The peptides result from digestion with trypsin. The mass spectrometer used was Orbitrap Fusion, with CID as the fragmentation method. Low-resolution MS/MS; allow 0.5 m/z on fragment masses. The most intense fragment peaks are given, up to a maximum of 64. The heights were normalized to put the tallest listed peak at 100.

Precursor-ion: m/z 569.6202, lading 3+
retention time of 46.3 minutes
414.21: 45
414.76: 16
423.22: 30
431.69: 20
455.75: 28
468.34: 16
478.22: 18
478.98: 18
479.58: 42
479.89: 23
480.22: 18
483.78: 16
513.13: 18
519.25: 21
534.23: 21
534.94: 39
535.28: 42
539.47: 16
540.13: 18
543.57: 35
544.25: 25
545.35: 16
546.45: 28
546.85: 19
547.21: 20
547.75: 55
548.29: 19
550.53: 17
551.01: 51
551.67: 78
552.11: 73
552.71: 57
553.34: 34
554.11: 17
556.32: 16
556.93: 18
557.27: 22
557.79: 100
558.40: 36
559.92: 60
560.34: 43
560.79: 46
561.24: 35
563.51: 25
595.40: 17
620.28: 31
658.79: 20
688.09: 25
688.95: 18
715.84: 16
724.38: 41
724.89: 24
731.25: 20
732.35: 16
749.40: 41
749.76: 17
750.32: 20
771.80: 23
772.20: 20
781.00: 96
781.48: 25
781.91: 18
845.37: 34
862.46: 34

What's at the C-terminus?
The residue is lysine (K).

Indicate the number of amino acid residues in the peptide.
Its length is 15 residues.

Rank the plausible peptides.
HSEVAASYIETQMIK [confident]

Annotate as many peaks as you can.
431.69 is y7++; 479.58 is b9++; 519.25 is y4; 544.25 is b10++; 556.93 is y9++; 620.28 is y5; 658.79 is b12++; 724.38 is b13++; 749.40 is y6; 781.00 is b14++; 845.37 is b8; 862.46 is y7

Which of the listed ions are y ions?
y4, y5, y6, y7 and y9.

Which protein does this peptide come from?
Transcriptional corepressor LEUNIG (LUG, Q9FUY2), residues 71 to 85 (shared; other genes: 3).

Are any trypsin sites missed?
There are none.

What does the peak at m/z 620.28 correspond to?
The identity of the m/z 620.28 peak is y5: the last 5 residues (TQMIK), charge 1+.